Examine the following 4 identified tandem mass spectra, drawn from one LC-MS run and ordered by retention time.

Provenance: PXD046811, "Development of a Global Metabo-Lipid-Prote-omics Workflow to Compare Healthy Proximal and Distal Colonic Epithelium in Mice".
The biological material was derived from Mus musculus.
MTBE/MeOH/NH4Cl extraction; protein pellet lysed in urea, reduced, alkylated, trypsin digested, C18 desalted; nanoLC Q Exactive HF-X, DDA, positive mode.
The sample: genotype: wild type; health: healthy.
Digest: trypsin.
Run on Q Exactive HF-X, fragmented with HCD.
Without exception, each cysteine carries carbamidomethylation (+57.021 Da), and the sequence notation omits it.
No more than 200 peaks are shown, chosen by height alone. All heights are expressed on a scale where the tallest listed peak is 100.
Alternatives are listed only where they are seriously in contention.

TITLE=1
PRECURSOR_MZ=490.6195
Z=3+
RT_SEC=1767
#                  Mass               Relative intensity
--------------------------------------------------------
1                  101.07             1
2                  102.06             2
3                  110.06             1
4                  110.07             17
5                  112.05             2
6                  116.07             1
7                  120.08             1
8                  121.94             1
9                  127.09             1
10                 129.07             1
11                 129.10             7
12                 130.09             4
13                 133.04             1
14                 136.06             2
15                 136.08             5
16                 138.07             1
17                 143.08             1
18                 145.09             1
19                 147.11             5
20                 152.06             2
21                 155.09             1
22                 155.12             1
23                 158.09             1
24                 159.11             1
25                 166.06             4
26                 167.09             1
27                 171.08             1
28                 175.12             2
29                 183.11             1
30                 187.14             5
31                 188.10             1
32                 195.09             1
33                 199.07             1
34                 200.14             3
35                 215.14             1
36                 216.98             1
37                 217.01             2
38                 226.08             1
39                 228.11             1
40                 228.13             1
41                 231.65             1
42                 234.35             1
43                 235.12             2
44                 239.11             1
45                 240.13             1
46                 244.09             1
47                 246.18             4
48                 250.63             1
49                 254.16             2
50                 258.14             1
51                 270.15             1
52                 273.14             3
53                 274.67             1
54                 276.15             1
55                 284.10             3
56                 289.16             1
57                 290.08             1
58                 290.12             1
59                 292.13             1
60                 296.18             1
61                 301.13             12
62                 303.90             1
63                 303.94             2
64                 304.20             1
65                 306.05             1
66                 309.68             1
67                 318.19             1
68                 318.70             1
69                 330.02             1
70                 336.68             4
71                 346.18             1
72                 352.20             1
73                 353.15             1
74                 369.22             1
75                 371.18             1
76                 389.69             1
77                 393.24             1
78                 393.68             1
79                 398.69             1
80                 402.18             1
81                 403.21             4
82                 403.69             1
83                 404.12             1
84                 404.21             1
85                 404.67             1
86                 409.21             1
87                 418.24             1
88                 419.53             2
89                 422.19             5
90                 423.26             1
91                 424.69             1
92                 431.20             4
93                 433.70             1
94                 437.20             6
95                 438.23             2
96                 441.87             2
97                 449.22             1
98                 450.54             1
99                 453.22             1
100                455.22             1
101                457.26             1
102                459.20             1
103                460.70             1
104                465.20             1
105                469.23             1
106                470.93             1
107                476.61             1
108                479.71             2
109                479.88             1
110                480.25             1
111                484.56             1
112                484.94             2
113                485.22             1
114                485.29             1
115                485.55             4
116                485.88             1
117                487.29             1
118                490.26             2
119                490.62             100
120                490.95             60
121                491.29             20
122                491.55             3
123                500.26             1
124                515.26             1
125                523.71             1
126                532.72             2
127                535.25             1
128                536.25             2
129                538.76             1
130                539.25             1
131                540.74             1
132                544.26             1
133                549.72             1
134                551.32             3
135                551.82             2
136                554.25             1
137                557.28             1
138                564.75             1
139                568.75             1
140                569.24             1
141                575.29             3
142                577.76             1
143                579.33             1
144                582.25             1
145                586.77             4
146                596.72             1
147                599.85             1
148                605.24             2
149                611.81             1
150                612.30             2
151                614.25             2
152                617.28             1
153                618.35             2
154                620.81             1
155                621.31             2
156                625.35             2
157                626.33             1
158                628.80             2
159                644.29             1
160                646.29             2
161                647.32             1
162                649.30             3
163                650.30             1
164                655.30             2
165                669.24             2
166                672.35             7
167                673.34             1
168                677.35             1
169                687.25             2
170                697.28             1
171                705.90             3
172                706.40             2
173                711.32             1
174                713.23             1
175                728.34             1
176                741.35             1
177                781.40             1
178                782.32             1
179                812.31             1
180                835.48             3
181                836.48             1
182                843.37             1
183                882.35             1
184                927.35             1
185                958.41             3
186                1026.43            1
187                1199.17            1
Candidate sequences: {"RRPPQPIQQPPR": "90%"}
Mods: none; Formula: C64H108N24O16; Error: -0.6 ppm
Peak labels: 175.12 [y1 +R] | 369.22 [y3 +PP] | 625.35 [y5 +QQ] | 835.48 [y7 +PI] | 418.24 [y7^2+] | 579.33 [y10^2+ +PPQ] | 254.16 [b4^2+] | 318.19 [b5^2+ +Q] | 423.26 [b7^2+ +PI] | 487.29 [b8^2+ +Q] | 551.32 [b9^2+ +Q] | 599.85 [b10^2+ +P] | 158.09 [y1-NH3] | 352.20 [y3-NH3] | 480.25 [y4-NH3] | 296.18 [b2-NH3] | 393.24 [b3-NH3] | 618.35 [b5-NH3] | 309.68 [b5-NH3^2+] | 484.94 [precursor-NH3^3+] | 490.62 [precursor^3+] | 101.07 [imm. Q] | 318.70 [b5^2+ M+1] | 490.95 [precursor^3+ M+1] | 491.29 [precursor^3+ M+2] | 551.82 [b9^2+ M+1] | 836.48 [y7 M+1]
Likely interfering peptide: VSTHDQELGHLNNHHNGGPGGGGR (5+, m/z 490.23): 289.16 [y3] | 346.18 [y4] | 403.21 [y5] | 500.26 [y6] | 557.28 [y7] | 728.34 [y9]

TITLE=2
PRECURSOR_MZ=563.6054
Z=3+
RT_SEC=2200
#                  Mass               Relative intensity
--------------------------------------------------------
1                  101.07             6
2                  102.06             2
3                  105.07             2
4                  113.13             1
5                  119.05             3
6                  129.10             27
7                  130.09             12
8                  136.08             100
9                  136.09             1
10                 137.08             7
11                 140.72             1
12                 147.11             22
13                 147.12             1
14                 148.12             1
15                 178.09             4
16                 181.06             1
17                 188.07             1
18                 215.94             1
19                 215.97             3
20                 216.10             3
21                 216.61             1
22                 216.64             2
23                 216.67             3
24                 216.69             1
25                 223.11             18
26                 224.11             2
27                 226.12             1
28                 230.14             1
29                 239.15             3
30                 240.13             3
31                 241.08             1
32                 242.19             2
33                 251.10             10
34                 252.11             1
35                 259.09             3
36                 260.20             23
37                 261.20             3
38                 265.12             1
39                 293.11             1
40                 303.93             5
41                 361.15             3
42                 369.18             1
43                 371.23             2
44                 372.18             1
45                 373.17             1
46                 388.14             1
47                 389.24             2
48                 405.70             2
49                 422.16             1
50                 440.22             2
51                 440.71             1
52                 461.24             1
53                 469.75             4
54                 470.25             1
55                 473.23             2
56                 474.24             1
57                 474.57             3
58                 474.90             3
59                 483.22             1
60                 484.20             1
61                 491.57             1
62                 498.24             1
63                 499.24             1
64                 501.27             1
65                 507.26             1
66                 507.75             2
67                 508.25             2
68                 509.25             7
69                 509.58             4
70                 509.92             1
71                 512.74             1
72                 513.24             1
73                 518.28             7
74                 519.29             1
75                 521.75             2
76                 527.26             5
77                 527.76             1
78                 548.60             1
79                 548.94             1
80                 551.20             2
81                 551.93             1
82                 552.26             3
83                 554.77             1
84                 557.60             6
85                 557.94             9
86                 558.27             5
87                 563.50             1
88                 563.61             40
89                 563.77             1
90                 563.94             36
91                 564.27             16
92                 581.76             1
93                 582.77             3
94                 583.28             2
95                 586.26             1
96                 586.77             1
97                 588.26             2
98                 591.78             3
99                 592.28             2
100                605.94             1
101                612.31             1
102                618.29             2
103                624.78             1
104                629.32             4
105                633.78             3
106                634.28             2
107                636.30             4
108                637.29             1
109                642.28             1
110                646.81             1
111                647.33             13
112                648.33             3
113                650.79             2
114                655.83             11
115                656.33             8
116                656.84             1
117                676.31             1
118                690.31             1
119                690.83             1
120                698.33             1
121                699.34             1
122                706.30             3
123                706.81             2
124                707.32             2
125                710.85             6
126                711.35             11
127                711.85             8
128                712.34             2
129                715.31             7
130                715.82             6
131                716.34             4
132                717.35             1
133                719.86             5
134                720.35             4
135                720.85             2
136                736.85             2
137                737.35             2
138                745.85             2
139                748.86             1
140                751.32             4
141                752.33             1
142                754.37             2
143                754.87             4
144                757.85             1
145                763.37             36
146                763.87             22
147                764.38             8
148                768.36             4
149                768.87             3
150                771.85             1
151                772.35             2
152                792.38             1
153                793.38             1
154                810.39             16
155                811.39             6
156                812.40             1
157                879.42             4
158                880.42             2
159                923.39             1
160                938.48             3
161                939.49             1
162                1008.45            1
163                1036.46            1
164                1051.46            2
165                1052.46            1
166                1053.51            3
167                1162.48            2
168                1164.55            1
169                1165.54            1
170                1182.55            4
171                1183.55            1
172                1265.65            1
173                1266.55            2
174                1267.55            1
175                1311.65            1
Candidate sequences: {"YSQKEDKYEEEIK": "99%"}
Mods: none; Formula: C74H113N17O28; Error: +0.2 ppm
Peak labels: 147.11 [y1 +K] | 260.20 [y2 +I] | 389.24 [y3 +E] | 518.28 [y4 +E] | 647.33 [y5 +E] | 810.39 [y6 +Y] | 405.70 [y6^2+] | 938.48 [y7 +K] | 469.75 [y7^2+] | 1053.51 [y8 +D] | 527.26 [y8^2+] | 1182.55 [y9 +E] | 591.78 [y9^2+] | 655.83 [y10^2+ +K] | 719.86 [y11^2+ +Q] | 763.37 [y12^2+ +S] | 509.25 [y12^3+] | 251.10 [b2 +YS] | 507.26 [b4 +QK] | 636.30 [b5 +E] | 751.32 [b6 +D] | 879.42 [b7 +K] | 440.22 [b7^2+] | 521.75 [b8^2+ +Y] | 586.26 [b9^2+ +E] | 650.79 [b10^2+ +E] | 715.31 [b11^2+ +E] | 771.85 [b12^2+ +I] | 129.10 [y1-H2O] | 130.09 [y1-NH3] | 242.19 [y2-H2O] | 371.23 [y3-H2O] | 629.32 [y5-H2O] | 792.38 [y6-H2O] | 461.24 [y7-NH3^2+] | 1164.55 [y9-H2O] | 582.77 [y9-H2O^2+] | 646.81 [y10-H2O^2+] | 710.85 [y11-H2O^2+] | 711.35 [y11-NH3^2+] | 754.37 [y12-H2O^2+] | 754.87 [y12-NH3^2+] | 361.15 [b3-H2O] | 618.29 [b5-H2O] | 512.74 [b8-H2O^2+] | 642.28 [b10-NH3^2+] | 706.30 [b11-H2O^2+] | 223.11 [a2] | 557.60 [precursor-H2O^3+] | 557.94 [precursor-NH3^3+] | 563.61 [precursor^3+] | 216.10 [internal-SQ] | 241.08 [internal-EE-H2O] | 259.09 [internal-EE] | 265.12 [internal-YE-CO] | 293.11 [internal-YE] | 373.17 [internal-KED] | 388.14 [internal-EEE] | 422.16 [internal-YEE] | 473.23 [internal-SQKE] | 501.27 [internal-KEDK] | 551.20 [internal-YEEE] | 101.07 [imm. Q] | 102.06 [imm. E] | 136.08 [imm. Y] | 137.08 [imm. Y M+1] | 148.12 [y1 M+1] | 224.11 [a2 M+1] | 252.11 [b2 M+1] | 261.20 [y2 M+1] | 440.71 [b7^2+ M+1] | 470.25 [y7^2+ M+1] | 474.24 [internal-SQKE M+1] | 509.58 [y12^3+ M+1] | 509.92 [y12^3+ M+2] | 513.24 [b8-H2O^2+ M+1] | 519.29 [y4 M+1] | 527.76 [y8^2+ M+1] | 558.27 [precursor-NH3^3+ M+1] | 563.94 [precursor^3+ M+1] | 564.27 [precursor^3+ M+2] | 583.28 [y9-H2O^2+ M+1] | 592.28 [y9^2+ M+1] | 648.33 [y5 M+1] | 656.33 [y10^2+ M+1] | 656.84 [y10^2+ M+2] | 706.81 [b11-H2O^2+ M+1] | 711.85 [y11-NH3^2+ M+1] | 712.34 [y11-NH3^2+ M+2] | 720.35 [y11^2+ M+1] | 720.85 [y11^2+ M+2] | 752.33 [b6 M+1] | 763.87 [y12^2+ M+1] | 764.38 [y12^2+ M+2] | 772.35 [b12^2+ M+1] | 811.39 [y6 M+1] | 812.40 [y6 M+2] | 880.42 [b7 M+1] | 939.49 [y7 M+1] | 1165.54 [y9-H2O M+1] | 1183.55 [y9 M+1]

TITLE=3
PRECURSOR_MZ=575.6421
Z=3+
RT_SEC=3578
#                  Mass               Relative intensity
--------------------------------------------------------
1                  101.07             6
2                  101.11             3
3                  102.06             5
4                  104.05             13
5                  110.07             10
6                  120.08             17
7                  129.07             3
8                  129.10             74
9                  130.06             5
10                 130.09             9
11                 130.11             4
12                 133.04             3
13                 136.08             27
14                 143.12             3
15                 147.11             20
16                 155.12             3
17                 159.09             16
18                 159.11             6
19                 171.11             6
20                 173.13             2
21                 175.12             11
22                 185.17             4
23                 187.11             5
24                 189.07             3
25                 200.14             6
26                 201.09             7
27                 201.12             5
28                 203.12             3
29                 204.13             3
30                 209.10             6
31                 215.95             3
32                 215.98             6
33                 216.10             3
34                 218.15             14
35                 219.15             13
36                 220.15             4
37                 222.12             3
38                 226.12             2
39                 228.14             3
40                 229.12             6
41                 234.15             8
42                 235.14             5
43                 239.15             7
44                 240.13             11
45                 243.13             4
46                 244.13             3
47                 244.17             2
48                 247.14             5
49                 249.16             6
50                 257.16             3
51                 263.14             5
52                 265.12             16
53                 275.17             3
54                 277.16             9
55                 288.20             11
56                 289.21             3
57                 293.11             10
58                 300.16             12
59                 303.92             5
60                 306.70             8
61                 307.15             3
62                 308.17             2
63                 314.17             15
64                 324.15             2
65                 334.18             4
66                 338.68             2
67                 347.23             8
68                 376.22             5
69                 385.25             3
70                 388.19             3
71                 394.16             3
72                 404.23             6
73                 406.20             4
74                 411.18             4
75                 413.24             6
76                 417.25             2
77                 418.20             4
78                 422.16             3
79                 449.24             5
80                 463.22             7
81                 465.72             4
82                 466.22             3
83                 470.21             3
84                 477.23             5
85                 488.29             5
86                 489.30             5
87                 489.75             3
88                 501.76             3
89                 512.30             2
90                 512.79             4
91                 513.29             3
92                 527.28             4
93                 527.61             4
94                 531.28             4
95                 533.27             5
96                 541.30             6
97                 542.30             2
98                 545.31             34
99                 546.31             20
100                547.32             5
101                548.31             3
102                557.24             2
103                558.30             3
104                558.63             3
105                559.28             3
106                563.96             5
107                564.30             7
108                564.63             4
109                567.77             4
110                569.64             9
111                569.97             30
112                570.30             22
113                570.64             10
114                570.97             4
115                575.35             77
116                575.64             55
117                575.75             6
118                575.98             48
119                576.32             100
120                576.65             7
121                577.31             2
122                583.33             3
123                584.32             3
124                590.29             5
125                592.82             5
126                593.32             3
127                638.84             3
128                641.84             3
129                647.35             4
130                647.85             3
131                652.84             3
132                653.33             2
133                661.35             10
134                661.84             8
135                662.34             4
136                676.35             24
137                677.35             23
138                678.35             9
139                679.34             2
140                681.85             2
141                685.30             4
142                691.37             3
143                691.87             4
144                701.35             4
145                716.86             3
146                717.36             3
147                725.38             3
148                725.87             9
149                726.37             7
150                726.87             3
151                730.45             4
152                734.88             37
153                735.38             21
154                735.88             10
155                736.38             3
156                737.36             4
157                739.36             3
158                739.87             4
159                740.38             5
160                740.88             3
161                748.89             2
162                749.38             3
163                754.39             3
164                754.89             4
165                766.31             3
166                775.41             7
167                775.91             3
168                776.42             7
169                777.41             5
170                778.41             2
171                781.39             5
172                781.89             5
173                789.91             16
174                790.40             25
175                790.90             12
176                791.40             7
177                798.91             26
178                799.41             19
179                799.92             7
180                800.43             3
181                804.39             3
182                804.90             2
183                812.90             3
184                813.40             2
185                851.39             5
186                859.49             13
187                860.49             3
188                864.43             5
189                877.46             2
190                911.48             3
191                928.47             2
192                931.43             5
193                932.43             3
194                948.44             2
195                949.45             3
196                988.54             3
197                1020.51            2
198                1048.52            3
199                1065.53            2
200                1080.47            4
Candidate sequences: {"KQSVEEIVRDHWAK": "99%"}
Mods: none; Formula: C76H121N23O23; Error: +2.3 ppm
Peak labels: 147.11 [y1 +K] | 218.15 [y2 +A] | 404.23 [y3 +W] | 911.48 [y7] | 512.79 [y8^2+ +I] | 577.31 [y9^2+ +E] | 641.84 [y10^2+ +E] | 691.37 [y11^2+ +V] | 734.88 [y12^2+ +S] | 798.91 [y13^2+ +Q] | 257.16 [b2 +KQ] | 701.35 [b6] | 592.82 [b10^2+] | 661.35 [b11^2+ +H] | 754.39 [b12^2+ +W] | 789.91 [b13^2+ +A] | 129.10 [y1-H2O] | 130.09 [y1-NH3] | 200.14 [y2-H2O] | 201.12 [y2-NH3] | 725.87 [y12-H2O^2+] | 790.40 [y13-NH3^2+] | 239.15 [b2-H2O] | 240.13 [b2-NH3] | 120.08 [b2-H2O^2+] | 652.84 [b11-NH3^2+] | 781.39 [b13-NH3^2+] | 101.11 [a1] | 569.64 [precursor-H2O^3+] | 569.97 [precursor-NH3^3+] | 575.64 [precursor^3+] | 101.07 [imm. Q] | 102.06 [imm. E] | 110.07 [imm. H] | 159.09 [imm. W] | 130.11 [y1-H2O M+1] | 513.29 [y8^2+ M+1] | 570.30 [precursor-NH3^3+ M+1] | 570.64 [precursor-NH3^3+ M+2] | 570.97 [precursor-NH3^3+ M+3] | 575.98 [precursor^3+ M+1] | 593.32 [b10^2+ M+1] | 653.33 [b11-NH3^2+ M+1] | 691.87 [y11^2+ M+1] | 726.37 [y12-H2O^2+ M+1] | 726.87 [y12-H2O^2+ M+2] | 735.38 [y12^2+ M+1] | 735.88 [y12^2+ M+2] | 736.38 [y12^2+ M+3] | 754.89 [b12^2+ M+1] | 790.90 [y13-NH3^2+ M+1] | 791.40 [y13-NH3^2+ M+2] | 799.41 [y13^2+ M+1] | 799.92 [y13^2+ M+2]

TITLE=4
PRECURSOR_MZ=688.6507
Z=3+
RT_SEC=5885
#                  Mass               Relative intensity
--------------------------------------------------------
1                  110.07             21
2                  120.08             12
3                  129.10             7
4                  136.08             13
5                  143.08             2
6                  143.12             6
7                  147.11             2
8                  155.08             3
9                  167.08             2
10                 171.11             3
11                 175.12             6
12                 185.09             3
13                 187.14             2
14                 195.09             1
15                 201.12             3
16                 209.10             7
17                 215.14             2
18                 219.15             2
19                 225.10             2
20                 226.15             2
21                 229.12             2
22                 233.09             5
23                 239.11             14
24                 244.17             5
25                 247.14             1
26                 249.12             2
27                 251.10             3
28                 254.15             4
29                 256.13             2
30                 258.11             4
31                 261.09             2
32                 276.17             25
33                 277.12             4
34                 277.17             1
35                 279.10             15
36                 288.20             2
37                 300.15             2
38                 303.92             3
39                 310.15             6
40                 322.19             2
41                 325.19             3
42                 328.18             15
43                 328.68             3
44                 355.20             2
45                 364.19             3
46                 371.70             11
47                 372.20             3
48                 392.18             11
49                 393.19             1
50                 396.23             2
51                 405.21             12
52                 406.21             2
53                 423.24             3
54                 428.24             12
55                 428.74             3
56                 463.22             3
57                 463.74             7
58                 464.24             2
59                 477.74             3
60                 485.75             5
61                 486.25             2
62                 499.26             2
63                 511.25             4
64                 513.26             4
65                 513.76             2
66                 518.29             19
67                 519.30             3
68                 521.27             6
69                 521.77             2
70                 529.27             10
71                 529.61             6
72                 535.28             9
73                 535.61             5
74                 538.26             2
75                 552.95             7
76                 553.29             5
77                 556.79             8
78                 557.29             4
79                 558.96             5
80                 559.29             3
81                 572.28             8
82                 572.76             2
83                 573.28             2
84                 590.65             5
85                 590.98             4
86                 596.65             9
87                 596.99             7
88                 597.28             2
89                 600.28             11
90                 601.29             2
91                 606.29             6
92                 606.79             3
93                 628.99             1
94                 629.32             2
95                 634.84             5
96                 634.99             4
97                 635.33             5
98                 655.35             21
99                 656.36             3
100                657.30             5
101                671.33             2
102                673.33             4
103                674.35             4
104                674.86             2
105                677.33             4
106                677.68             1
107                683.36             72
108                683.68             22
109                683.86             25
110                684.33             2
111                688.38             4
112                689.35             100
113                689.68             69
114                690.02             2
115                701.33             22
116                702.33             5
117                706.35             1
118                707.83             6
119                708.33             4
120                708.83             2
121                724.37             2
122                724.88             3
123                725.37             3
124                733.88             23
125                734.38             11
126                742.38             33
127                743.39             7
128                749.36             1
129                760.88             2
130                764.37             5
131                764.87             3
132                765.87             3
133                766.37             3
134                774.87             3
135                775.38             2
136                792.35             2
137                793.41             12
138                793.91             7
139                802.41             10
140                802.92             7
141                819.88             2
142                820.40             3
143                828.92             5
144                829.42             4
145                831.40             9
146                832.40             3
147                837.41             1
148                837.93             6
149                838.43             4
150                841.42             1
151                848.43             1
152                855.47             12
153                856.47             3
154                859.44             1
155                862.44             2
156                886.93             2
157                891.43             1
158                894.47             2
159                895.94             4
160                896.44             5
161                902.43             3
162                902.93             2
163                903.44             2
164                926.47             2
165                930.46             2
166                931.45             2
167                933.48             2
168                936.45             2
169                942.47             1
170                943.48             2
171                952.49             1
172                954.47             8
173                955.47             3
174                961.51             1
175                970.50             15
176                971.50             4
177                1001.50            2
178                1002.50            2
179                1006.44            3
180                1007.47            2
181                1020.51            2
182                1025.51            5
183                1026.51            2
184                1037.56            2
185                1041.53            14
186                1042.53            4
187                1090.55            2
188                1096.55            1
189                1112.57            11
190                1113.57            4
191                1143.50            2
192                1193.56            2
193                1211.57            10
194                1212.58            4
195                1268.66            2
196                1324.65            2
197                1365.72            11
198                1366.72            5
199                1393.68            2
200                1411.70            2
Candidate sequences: {"EMFEITGLHDVDQGWMR": "90%"}
Mods: none; Formula: C90H134N24O28S2; Error: +3.0 ppm
Peak labels: 175.12 [y1 +R] | 792.35 [y6] | 1006.44 [y8 +DV] | 1143.50 [y9 +H] | 657.30 [y11^2+ +GL] | 707.83 [y12^2+ +T] | 764.37 [y13^2+ +I] | 902.43 [y15^2+ +FE] | 261.09 [b2 +EM] | 233.09 [a2] | 110.07 [imm. H] | 120.08 [imm. F] | 708.33 [y12^2+ M+1] | 708.83 [y12^2+ M+2] | 764.87 [y13^2+ M+1] | 902.93 [y15^2+ M+1] | 903.44 [y15^2+ M+2]